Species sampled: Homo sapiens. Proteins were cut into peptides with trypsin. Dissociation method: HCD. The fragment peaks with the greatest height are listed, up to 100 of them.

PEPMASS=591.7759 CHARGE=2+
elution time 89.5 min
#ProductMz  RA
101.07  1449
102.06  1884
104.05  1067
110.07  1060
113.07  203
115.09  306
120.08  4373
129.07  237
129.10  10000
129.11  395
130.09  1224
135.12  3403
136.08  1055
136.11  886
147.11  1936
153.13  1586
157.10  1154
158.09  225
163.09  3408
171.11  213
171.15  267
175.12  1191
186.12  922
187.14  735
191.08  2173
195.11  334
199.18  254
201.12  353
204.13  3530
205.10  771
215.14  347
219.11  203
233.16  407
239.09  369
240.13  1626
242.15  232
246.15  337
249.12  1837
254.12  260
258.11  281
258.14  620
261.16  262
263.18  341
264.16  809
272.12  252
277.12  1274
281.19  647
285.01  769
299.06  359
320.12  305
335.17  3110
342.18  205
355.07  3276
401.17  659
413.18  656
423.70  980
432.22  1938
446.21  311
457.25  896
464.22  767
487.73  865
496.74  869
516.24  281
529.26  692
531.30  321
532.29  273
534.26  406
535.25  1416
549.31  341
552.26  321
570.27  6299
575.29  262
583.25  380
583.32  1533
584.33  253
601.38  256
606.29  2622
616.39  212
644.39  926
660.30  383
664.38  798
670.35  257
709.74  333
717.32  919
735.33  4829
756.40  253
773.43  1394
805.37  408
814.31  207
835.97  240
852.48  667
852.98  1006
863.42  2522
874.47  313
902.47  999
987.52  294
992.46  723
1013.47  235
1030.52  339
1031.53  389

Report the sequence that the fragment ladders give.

The neutral mass calculated from the precursor m/z 591.7759 and charge 2+ is 1181.537 Da.

y series, C-terminal end first, starting from the mass of water plus a proton (19.018):
y1 147.11: +128.09 = K
y2 204.13: +57.02 = G
y3 335.17: +131.04 = M
y4 464.22: +129.05 = E
y5 535.25: +71.03 = A
y6 606.29: +71.04 = A
y7 735.33: +129.04 = E
y8 863.42: +128.09 = K
y9 992.46: +129.04 = E
From the final y ion to the whole peptide (MH+): 190.08 = F with the terminal +43.01

The b ions, taken from the N-terminus, build up from a proton (1.007):
b1 191.08: +190.07 = F with the terminal +43.01
b2 320.12: +129.04 = E

The peptide that matches is [Carbamyl]-FEKEAAEMGK, with a calculated mass of 1181.539 Da.

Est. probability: 99%
Explained peaks: 102.06 = imm E | 104.05 = imm M | 120.08 = imm F | 129.10 = y_1-H2O | 130.09 = y_1-NH3 | 147.11 = y_1 | 163.09 = a_1 | 186.12 = y_2-H2O | 191.08 = b_1 | 204.13 = y_2 | 272.12 = internal EAA | 320.12 = b_2 | 335.17 = y_3 | 401.17 = internal EAAE | 423.70 = y_8-NH3^2 | 432.22 = y_8^2 | 446.21 = y_4-H2O | 464.22 = y_4 | 487.73 = y_9-H2O^2 | 496.74 = y_9^2 | 535.25 = y_5 | 606.29 = y_6 | 717.32 = y_7-H2O | 735.33 = y_7 | 863.42 = y_8 | 992.46 = y_9